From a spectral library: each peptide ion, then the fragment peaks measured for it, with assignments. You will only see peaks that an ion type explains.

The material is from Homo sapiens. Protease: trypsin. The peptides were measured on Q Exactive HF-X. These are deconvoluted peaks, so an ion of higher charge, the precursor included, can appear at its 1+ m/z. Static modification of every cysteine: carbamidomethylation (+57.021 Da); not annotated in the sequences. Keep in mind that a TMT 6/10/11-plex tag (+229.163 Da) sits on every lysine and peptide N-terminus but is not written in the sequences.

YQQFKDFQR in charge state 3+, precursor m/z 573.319
101.071 7 imm. Q
112.087 4 imm. R-17
120.081 19 imm. F
136.076 7 imm. Y
158.093 5 y1-17
175.119 34 y1
230.171 100 cleaved tag
286.152 4 y2-17
365.239 6 a1
393.234 13 b1
450.247 35 y3
521.293 9 b2
621.361 3 a3
649.351 8 b3
796.418 5 b4
1125.684 4 a5
1153.678 4 b5
1415.781 3 b7
Estimated confidence: firm

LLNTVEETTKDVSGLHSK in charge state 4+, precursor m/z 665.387
102.055 13 imm. E
110.071 26 imm. H
230.171 100 cleaved tag
343.255 7 b1
376.277 16 y1
445.299 4 y2-18
456.339 4 b2
463.309 23 y2
570.383 8 b3
582.358 5 y3-18
600.368 18 y3
653.420 4 b4-18
671.430 10 b4
1702.970 7 b11
1889.054 4 b13
1946.092 6 b14
Estimated confidence: firm